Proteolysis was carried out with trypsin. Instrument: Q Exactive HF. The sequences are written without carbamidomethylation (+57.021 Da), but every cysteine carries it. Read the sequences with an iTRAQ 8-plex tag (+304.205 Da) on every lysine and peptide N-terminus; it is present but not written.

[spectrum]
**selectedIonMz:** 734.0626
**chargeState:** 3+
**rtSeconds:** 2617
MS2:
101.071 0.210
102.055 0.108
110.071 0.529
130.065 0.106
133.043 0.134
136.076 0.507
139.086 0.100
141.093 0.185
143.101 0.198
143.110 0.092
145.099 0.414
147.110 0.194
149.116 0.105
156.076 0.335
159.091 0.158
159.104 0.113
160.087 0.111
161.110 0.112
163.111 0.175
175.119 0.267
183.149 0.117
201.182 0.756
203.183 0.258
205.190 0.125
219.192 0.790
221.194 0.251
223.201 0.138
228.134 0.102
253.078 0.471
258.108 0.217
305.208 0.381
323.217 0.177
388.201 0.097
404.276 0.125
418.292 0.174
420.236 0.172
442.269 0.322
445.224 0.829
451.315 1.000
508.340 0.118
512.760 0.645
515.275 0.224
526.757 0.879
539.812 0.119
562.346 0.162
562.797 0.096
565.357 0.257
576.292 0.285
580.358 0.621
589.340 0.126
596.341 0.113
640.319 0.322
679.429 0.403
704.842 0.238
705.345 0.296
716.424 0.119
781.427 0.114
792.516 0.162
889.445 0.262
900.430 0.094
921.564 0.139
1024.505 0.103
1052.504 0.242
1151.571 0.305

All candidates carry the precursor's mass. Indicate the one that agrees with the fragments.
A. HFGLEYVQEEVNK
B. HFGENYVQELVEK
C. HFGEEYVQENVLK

Option B, HFGENYVQELVEK. Matches among the b and y ions: 4 for A, 16 for B and 4 for C.

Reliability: confident
Peak identities: Imm-Q (101.07), Imm-E (102.06), Imm-H (110.07), Imm-Y (136.08), internal VQ (228.13), internal QE (258.11), b4++ (388.20), b1+ (442.27), b5++ (445.22), y1+ (451.32), b6++ (526.76), y2-H2O+ (562.35), b7++ (576.29), y2+ (580.36), b2+ (589.34), b8++ (640.32), y3+ (679.43), b9++ (704.84), b9++ isotope (705.35), y4+ (792.52), b5+ (889.45), y5+ (921.56), a6+ (1024.51), b6+ (1052.50), b7+ (1151.57)